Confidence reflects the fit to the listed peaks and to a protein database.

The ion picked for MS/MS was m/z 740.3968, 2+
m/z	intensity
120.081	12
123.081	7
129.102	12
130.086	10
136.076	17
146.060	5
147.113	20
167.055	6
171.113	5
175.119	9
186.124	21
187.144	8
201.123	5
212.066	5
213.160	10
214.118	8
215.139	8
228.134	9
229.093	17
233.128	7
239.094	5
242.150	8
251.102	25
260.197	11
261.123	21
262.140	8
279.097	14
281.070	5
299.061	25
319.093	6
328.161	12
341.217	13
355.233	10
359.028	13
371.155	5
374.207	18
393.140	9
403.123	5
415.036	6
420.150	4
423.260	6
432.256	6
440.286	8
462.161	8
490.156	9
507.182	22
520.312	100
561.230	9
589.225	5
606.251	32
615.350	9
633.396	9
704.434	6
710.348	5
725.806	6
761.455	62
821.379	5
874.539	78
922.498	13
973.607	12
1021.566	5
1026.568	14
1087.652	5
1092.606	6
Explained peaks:
| m/z | ion |
|---|---|
| 147.113 | y1 +K |
| 260.197 | y2 +L |
| 423.260 | y3 +Y |
| 520.312 | y4 +P |
| 633.396 | y5 +L |
| 704.434 | y6 +A |
| 761.455 | y7 +G |
| 874.539 | y8 +I |
| 973.607 | y9 +V |
| 1087.652 | y10 +N |
| 279.097 | b2 +DY |
| 393.140 | b3 +N |
| 507.182 | b4 +N |
| 606.251 | b5 +V |
| 129.102 | y1-H2O |
| 130.086 | y1-NH3 |
| 490.156 | b4-NH3 |
| 589.225 | b5-NH3 |
| 251.102 | a2 |
| 171.113 | internal IG |
| 186.124 | internal NV-CO |
| 213.160 | internal VI |
| 214.118 | internal NV |
| 229.093 | internal NN |
| 233.128 | internal PY-CO |
| 242.150 | internal IGA |
| 261.123 | internal PY |
| 328.161 | internal NNV |
| 341.217 | internal VIGA |
| 355.233 | internal IGAL |
| 374.207 | internal LPY |
| 136.076 | imm(Y) |
Peptide candidates:
1. DYNNVIGALPYLK (0.99)
Molecular formula: C69H106N16O20
Monoisotopic mass: 1478.7769 Da
Share of listed intensity explained: 71%
Bonds covered: 11 of 12
Residues whose order the peaks leave open: D1-Y2

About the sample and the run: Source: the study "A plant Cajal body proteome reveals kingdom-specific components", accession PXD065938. Sample from Nicotiana benthamiana. Experimental condition: material: leaf; extract: streptavidin-enriched biotinylated proteins; treatment: biotin labelling; method: Q Exactive HF, top7; pooled peak list. The protease here was trypsin. Charge deconvolution was applied to those fragments whose charge was readable.